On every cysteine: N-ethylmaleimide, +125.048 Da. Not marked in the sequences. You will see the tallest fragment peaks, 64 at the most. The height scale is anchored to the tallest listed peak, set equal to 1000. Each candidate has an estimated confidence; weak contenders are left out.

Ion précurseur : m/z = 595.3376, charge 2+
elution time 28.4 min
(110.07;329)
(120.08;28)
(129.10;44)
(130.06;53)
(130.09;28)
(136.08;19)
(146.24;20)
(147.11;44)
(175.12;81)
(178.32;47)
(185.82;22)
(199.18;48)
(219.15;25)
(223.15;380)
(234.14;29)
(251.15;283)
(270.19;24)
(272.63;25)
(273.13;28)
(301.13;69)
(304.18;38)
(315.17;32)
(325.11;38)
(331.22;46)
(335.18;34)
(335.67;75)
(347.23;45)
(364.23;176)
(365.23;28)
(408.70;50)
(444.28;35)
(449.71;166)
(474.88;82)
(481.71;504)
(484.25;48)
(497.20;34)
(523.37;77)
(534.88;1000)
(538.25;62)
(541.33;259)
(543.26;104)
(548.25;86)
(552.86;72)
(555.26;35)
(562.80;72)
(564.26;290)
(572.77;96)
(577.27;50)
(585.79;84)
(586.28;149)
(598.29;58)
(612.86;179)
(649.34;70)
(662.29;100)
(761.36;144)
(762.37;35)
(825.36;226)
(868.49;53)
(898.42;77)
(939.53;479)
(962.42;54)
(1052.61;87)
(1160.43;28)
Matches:
* HIAAQQPPSLK	0.99
Calculated monoisotopic mass: 1188.6615 Da
Mass error: -0.7 ppm
Share of listed intensity explained: 31%
Cleavages seen: 7 of 10
Precursor neutral mass: 1188.661 Da
Peak identities:
(110.07;329) "H immonium"
(120.08;28) "?"
(129.10;44) "y1-H2O"
(130.06;53) "?"
(130.09;28) "y1-NH3"
(136.08;19) "?"
(146.24;20) "?"
(147.11;44) "y1"
(175.12;81) "?"
(178.32;47) "?"
(185.82;22) "?"
(199.18;48) "?"
(219.15;25) "?"
(223.15;380) "a2"
(234.14;29) "?"
(251.15;283) "b2"
(270.19;24) "?"
(272.63;25) "?"
(273.13;28) "?"
(301.13;69) "?"
(304.18;38) "b3-H2O"
(315.17;32) "?"
(325.11;38) "?"
(331.22;46) "?"
(335.18;34) "?"
(335.67;75) "?"
(347.23;45) "y3"
(364.23;176) "?"
(365.23;28) "?"
(408.70;50) "?"
(444.28;35) "y4"
(449.71;166) "?"
(474.88;82) "?"
(481.71;504) "?"
(484.25;48) "?"
(497.20;34) "?"
(523.37;77) "?"
(534.88;1000) "?"
(538.25;62) "?"
(541.33;259) "y5"
(543.26;104) "?"
(548.25;86) "?"
(552.86;72) "?"
(555.26;35) "?"
(562.80;72) "?"
(564.26;290) "?"
(572.77;96) "?"
(577.27;50) "?"
(585.79;84) "?"
(586.28;149) "?"
(598.29;58) "?"
(612.86;179) "?"
(649.34;70) "b6"
(662.29;100) "?"
(761.36;144) "?"
(762.37;35) "?"
(825.36;226) "?"
(868.49;53) "y8"
(898.42;77) "?"
(939.53;479) "y9"
(962.42;54) "?"
(1052.61;87) "y10"
(1160.43;28) "?"

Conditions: Species listed for the study: Yarrowia lipolytica and Rhodotorula toruloides. The sample: strain: IFO0880; material: cells; method: label-free data-dependent acquisition, Orbitrap Fusion Lumos. For digestion, trypsin was used. Peptide fragmentation: HCD.